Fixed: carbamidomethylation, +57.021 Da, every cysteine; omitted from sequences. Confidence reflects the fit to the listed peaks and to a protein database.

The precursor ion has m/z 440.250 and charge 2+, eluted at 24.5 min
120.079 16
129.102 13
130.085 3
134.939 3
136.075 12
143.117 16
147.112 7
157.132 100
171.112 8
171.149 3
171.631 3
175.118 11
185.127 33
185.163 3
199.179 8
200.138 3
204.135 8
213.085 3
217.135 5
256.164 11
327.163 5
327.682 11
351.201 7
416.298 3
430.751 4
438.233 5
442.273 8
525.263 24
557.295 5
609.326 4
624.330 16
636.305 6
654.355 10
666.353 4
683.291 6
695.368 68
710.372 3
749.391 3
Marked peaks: 157.132 is a2, 695.368 is y7, 185.127 is b2, 525.263 is y5, 624.330 is y6, 120.079 is immonium F, 143.117 is AV-CO internal, 129.102 is y1-H2O, 256.164 is b3, 204.135 is y2, 171.112 is AV internal, 351.201 is y3, 147.112 is y1, 438.233 is y4, 130.085 is y1-NH3
Interpretation: AIAVSSFGK (very strong)
Explained intensity: 73%
Bonds covered: 7 of 8
Residues the ladder does not order: A1-I2

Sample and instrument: enzyme=trypsin. Acquired on Orbitrap Exploris 480 with HCD.